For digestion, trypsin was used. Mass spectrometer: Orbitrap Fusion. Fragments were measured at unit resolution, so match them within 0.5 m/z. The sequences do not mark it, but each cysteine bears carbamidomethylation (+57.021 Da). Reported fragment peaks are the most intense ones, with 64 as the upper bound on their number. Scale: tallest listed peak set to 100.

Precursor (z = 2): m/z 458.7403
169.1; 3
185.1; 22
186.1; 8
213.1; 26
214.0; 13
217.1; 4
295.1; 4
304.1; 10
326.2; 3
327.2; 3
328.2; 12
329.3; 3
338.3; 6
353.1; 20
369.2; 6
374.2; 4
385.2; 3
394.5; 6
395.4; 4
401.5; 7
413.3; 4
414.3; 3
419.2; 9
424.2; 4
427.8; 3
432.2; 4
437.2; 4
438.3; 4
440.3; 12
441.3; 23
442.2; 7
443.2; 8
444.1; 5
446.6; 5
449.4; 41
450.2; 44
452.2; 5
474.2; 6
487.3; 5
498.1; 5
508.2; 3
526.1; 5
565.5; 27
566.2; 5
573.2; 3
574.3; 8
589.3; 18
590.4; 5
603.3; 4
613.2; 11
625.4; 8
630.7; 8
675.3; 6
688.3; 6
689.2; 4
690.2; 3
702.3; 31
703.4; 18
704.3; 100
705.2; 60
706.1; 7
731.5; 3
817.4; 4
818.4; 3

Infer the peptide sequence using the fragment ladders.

A neutral mass of 915.466 Da follows from the precursor at m/z 458.7403 with charge 2+.

y ladder as read from the C-terminus, with water plus a proton (19.018) as the base:
y2 304.1: +285.1 = a mass that would fit E + R, or V + W
y3 419.2: +115.1 = D
y5 589.3: +170.1 = a mass that would fit A + V, or G + L/I
y6 704.3: +115.0 = D
y7 817.4: +113.1 = L/I
Going from the last y ion to the whole peptide (MH+): 99.1 = V

b series, reading in from the N-terminus, initial value a proton (1.007):
b2 213.1: +212.1 = a mass that would fit D + P, or L/I + V
b3 328.2: +115.1 = D
b4 385.2: +57.0 = G
b5 498.1: +112.9 = L/I
b6 613.2: +115.1 = D
Gap between the last b ion and the whole peptide (MH+, less water): 285.3 = a mass that would fit E + R, or V + W

These steps get as far as VLDGLD{285.1}, leaving the gaps open. Leu and Ile weigh the same, so both are written L.

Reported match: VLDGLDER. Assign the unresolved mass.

The gap of 285.1 is ER, calculated 285.144.
Total: 915.466 Da calculated, 915.466 Da from the precursor.

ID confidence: 0.99
Ions assigned: 185.1 is a2 | 213.1 is b2 | 304.1 is y2 | 328.2 is b3 | 353.1 is y6²⁺ | 385.2 is b4 | 419.2 is y3 | 449.4 is precursor-H2O²⁺ | 498.1 is b5 | 589.3 is y5 | 590.4 is y5 13C | 613.2 is b6 | 704.3 is y6 | 705.2 is y6 13C | 817.4 is y7